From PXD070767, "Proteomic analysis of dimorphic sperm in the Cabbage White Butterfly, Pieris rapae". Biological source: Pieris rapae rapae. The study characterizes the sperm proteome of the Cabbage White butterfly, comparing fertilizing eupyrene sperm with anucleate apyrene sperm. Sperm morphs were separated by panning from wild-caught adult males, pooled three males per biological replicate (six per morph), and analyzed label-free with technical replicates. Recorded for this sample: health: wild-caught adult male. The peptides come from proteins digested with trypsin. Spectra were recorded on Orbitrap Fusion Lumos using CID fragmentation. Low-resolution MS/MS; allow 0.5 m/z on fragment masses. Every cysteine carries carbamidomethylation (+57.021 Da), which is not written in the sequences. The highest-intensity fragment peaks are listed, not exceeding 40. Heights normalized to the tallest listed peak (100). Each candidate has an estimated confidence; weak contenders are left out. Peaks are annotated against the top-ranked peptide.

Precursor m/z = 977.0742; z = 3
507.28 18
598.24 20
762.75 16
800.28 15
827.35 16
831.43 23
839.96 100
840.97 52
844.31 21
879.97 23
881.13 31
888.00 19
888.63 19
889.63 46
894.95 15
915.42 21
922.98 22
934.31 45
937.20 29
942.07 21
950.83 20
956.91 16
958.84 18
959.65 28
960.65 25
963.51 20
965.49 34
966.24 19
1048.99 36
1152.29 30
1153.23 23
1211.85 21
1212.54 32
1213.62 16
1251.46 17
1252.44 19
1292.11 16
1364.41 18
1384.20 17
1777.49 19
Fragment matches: 507.28 (y4); 1152.29 (y9); 1251.46 (y10 +V); 1364.41 (y11 +L); 1048.99 (y17++); 839.96 (b14++); 1777.49 (b15 +V); 889.63 (b15++); 1211.85 (b20++); 1292.11 (b21++ +C); 1153.23 (y9 13C)
Likeliest peptide: IDCNGCLCQESNNLVCEENLCLSK (high)
Monoisotopic mass: 2928.2180 Da; Error: -5.9 ppm; Explained intensity: 34%; Bond coverage: 6 of 23; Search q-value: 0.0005; Protein match: Pacifastin domain-containing protein (PMACD_LOCUS7788, A0A821SNR5); Protein positions: 4-27; Observed mass: 2928.201 Da